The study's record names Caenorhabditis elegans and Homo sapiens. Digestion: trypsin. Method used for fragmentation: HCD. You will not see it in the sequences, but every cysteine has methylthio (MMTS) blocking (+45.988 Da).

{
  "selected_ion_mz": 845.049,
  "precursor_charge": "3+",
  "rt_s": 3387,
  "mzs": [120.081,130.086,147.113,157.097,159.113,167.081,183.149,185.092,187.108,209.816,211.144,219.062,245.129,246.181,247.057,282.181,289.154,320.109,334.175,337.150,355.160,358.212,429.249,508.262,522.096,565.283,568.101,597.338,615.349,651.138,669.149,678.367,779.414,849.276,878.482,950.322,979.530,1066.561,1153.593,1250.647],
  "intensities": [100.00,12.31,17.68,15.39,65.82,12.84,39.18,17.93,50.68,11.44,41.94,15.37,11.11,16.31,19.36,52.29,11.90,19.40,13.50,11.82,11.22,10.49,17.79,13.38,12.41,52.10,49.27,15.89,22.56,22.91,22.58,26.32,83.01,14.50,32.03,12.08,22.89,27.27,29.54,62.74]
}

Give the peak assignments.
120.081 imm. F
779.414 y7
159.113 a2
1250.647 y12
282.181 internal-PLA
565.283 y5
187.108 b2
568.101 internal-PCCGD
211.144 internal-PL
183.149 internal-PL-CO
878.482 y8
1153.593 y11
1066.561 y10
678.367 y6
979.530 y9
669.149 internal-PCCGDT
615.349 b6
320.109 internal-LGC
247.057 internal-PC
185.092 internal-PS
429.249 internal-FPLA
147.113 y1
246.181 y2
597.338 b6-H2O
157.097 internal-PS-CO
219.062 internal-PC-CO
334.175 b3
508.262 y4
167.081 internal-PS-H2O
130.086 y1-NH3
245.129 internal-FP
358.212 internal-FPL

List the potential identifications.
1) SVFPLAPCCGDTPSSTVTLGCLVK	confident

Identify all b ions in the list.
b2, b3 and b6.

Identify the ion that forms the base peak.
m/z 120.081 is identified as imm. F, representing the immonium ion of phenylalanine.

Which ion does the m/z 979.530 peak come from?
The ion y9 gives the peak at m/z 979.530; it corresponds to the last 9 residues (TVTLGCLVK), charge 1+.

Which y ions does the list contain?
y1, y2, y4, y5, y6, y7, y8, y9, y10, y11 and y12.